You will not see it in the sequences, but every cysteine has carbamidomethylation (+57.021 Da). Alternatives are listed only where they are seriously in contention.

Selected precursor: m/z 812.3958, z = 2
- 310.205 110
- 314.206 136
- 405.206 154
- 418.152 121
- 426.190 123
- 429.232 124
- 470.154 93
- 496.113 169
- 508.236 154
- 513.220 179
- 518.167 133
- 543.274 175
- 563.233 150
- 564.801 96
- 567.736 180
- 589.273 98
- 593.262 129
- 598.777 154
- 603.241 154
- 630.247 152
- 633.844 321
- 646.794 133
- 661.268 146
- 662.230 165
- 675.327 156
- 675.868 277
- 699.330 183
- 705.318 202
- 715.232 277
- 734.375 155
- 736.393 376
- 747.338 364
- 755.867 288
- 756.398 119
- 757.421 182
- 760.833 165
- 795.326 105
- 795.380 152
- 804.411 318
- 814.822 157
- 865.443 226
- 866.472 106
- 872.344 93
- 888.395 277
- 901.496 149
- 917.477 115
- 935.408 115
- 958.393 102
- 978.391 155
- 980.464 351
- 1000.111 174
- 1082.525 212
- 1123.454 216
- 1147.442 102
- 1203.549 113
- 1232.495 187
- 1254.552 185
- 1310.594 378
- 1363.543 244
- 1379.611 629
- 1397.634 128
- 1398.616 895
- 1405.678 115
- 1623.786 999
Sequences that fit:
  LLSDNTDEAKDFQK (0.99)
Modifications: none
Molecular formula: C69H110N18O27
Monoisotopic mass: 1622.7788 Da
Mass error: -1.1 ppm
Explained intensity: 39%
Cleavages seen: 9 of 13
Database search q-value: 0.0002
Protein match: Tetraspanin-8 (Tspan8, Q8R3G9)
Location: 127-140
Organism: Mus musculus
Measured neutral mass: 1622.777 Da
Annotation: 1623.786 = p, 1379.611 = y12-H2O, 1310.594 = y11, 736.393 = y6, 747.338 = y13-NH3 2+, 980.464 = y8, 755.867 = y13 2+, 888.395 = b8, 865.443 = y7, 543.274 = b5, 675.327 = b12 2+, 405.206 = y3-NH3, 314.206 = b3, 646.794 = y11-H2O 2+, 593.262 = b11-NH3 2+, 1397.634 = y12, 429.232 = b4, 589.273 = y10-H2O 2+

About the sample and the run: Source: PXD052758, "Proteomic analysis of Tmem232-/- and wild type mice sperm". The origin of the sample is Mus musculus. Recorded for this sample: material: sperm from caudal epididymis; time: 8 weeks old; multiplexed genotypes: Tmem232 knockout and wild type. The peptides result from digestion with trypsin. Data were collected on timsTOF Pro. Multiply charged fragments may be listed at their singly charged m/z, since the data were charge-deconvoluted.